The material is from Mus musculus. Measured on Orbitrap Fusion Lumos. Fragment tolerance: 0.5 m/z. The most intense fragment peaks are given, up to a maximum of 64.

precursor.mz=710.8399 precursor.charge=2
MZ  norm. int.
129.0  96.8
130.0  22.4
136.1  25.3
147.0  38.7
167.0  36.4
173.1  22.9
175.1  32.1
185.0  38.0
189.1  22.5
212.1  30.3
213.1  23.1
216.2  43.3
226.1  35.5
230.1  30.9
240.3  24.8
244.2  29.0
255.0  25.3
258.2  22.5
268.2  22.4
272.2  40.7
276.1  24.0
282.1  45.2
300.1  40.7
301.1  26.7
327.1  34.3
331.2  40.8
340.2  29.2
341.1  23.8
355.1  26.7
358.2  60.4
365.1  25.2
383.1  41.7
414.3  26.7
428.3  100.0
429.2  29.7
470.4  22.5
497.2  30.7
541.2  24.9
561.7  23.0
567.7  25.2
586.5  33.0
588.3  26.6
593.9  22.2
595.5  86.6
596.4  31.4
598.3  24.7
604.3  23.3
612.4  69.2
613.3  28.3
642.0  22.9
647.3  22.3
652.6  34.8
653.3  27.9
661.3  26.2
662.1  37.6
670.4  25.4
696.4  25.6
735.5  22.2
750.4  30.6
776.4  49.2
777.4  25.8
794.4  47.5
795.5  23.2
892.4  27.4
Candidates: {"DPSTKPVTS(ph)PPSK": "probable", "DPSTKPVT(ph)SPPSK": "unlikely"}
Molecular formula: C58H98N15O24P
Precursor mass error: +0.4 ppm
Bond coverage: 8 of 12
Protein match: Inactive tyrosine-protein kinase PEAK1 (Peak1, Q69Z38)
Observed mass: 1419.665 Da
Order not shown by the fragments: T4-K5, P6-V7, T8-S9, P11-S12
Interpreted peaks (top candidate): 129.0 y(1)-H2O+, 147.0 y(1)+, 185.0 a(2)+, 213.1 b(2)+, 272.2 a(3)+, 282.1 b(3)-H2O+, 300.1 b(3)+, 331.2 y(3)+, 383.1 b(4)-H2O+, 428.3 y(4)+, 429.2 y(4)+ 13C, 598.3 y(6)-H3PO4+, 653.3 y(12)++, 662.1 precursor-H3PO4++, 696.4 y(6)+, 794.4 y(8)-H3PO4+, 892.4 y(8)+